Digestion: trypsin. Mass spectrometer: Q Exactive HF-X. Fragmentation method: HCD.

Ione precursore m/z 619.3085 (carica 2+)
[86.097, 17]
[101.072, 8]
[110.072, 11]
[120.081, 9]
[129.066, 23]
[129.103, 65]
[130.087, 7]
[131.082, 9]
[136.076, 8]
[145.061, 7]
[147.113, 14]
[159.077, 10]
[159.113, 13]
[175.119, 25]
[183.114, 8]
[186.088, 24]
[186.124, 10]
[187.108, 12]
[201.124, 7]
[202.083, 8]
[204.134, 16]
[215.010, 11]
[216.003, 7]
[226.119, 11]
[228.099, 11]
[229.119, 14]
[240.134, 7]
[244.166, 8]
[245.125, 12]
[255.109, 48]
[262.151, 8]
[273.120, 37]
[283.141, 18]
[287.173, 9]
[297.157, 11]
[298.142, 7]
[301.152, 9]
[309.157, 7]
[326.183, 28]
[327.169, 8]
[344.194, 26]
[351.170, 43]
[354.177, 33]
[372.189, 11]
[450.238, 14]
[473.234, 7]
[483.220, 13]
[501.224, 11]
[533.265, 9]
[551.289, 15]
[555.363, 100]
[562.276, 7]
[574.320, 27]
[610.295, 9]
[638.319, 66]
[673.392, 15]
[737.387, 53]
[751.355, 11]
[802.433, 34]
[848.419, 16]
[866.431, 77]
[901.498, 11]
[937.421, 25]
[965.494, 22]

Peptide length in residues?
A total of 13 residues.

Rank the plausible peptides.
AGGSVEVSTVM[Oxidation]GK - 99%

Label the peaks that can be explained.
y1 (147.113), y2 (204.134), y3 (351.170), y4 (450.238), y5 (551.289), y6 (638.319), y7 (737.387), y8 (866.431), y9 (965.494), b2 (129.066), b3 (186.088), b4 (273.120), b5 (372.189), y1-18 (129.103), y1-17 (130.087), y2-18 (186.124), y2-17 (187.108), y3-64 (287.173), y6-64 (574.320), y7-64 (673.392), y8-64 (802.433), y8-18 (848.419), y9-64 (901.498), b4-18 (255.109), b5-18 (354.177), b6-18 (483.220), a2 (101.072), a4 (245.125), a5 (344.194), int. GS (145.061), int. TV-18 (183.114), int. TV (201.124), int. GGS (202.083), int. VE (229.119), int. GGSV (301.152)

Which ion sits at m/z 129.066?
What appears at m/z 129.066 is b2, namely the first 2 residues (AG), charge 1+.

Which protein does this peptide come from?
Oxidoreductase FAD/NAD(P)-binding domain-containing protein (Esi_0308_0003, D7FWK8), residues 155 to 167.